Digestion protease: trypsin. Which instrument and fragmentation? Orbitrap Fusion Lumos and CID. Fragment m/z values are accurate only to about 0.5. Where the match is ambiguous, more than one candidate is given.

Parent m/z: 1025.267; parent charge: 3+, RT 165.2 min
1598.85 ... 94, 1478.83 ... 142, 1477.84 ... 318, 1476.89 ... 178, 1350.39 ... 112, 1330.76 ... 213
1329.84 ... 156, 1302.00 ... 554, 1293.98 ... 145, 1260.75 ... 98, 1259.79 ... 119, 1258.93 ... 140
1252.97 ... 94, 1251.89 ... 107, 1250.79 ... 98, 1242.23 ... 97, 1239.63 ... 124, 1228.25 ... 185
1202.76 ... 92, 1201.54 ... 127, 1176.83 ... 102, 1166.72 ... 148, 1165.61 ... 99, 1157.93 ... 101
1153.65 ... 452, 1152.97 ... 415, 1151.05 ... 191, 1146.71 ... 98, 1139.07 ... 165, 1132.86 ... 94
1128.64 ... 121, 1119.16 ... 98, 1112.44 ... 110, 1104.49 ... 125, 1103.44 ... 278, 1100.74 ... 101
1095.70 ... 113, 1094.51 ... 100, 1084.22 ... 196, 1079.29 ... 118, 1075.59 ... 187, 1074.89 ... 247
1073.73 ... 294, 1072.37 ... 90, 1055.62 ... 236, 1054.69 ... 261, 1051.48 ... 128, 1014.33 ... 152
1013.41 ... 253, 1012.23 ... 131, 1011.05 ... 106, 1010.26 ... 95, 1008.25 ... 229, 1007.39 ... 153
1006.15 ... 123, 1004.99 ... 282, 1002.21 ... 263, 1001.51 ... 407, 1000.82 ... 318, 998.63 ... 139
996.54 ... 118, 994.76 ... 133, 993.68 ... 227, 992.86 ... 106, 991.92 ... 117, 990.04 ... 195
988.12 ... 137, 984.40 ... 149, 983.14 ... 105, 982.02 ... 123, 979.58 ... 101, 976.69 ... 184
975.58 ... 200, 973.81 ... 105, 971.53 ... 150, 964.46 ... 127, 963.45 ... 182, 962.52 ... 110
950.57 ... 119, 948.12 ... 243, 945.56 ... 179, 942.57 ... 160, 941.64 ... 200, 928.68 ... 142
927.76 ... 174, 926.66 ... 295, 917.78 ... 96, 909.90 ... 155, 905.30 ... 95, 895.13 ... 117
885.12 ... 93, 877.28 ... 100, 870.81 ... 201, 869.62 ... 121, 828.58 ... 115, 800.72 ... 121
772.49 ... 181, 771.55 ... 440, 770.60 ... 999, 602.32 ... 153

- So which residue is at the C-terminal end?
  Lysine, K.

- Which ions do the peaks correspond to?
  770.60: y5
869.62: y6 +V
926.66: y7 +G
1073.73: y8 +F
1259.79: y9 +W
1302.00: y21^2
941.64: b7
1054.69: b8 +I
1329.84: b10 +FQ
1476.89: b11 +F
1001.51: b15^2
1152.97: b18^2 +FGV
771.55: y5 isotope
927.76: y7 isotope
1260.75: y9 isotope

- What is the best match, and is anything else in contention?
  [TMT6plex]-LEAADLVIFQFPLQWFGVPAILK[TMT6plex] [99%]